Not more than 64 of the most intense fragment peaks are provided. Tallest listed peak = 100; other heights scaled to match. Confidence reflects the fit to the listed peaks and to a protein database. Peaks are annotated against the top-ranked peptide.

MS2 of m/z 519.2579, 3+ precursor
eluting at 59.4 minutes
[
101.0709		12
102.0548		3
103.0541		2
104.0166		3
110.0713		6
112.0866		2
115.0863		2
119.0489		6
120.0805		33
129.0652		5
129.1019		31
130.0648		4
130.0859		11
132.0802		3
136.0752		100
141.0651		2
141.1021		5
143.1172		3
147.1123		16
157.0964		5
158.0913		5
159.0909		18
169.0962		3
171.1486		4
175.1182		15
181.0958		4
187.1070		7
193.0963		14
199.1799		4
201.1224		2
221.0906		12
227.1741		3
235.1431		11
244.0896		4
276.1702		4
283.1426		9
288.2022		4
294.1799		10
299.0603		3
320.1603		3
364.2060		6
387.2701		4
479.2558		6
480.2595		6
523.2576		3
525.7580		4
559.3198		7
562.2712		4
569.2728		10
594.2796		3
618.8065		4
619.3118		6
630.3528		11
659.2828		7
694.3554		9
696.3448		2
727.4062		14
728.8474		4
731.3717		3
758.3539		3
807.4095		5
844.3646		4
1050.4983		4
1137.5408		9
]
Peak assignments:
147.1123 y1 +K
294.1799 y2 +F
479.2558 y4 +AN
594.2796 y5 +N(+0.98)
807.4095 y7 +GR
1050.4983 y9 +GW
525.7580 y9^2
1137.5408 y10 +S
569.2728 y10^2
618.8065 y11^2 +V
728.8474 y13^2 +GY
157.0964 b2 +VG
320.1603 b3 +Y
130.0859 y1-17
276.1702 y2-18
129.1019 a2
169.0962 VS-18 internal
187.1070 VS internal
193.0963 GY-28 internal
221.0906 GY internal
112.0866 R-17 immonium
120.0805 F immonium
136.0752 Y immonium
159.0909 W immonium
619.3118 y11^2 M+1
Peptide candidates:
#1 VGYVSGWGRN(+0.98)ANFK | 75%
#2 VGYVSGWGRNAN(+0.98)FK | 20%
Protein match: Haptoglobin (HP, P00738)
Residues: 278-291
Protein's organism: Homo sapiens

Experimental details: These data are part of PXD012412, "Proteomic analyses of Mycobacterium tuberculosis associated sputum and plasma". Species in the dataset: Mycobacterium tuberculosis and Homo sapiens. Recorded for this sample: extract: FASP tryptic digest. The digest was prepared with trypsin. Instrument used: Q Exactive. Fragmentation used: HCD.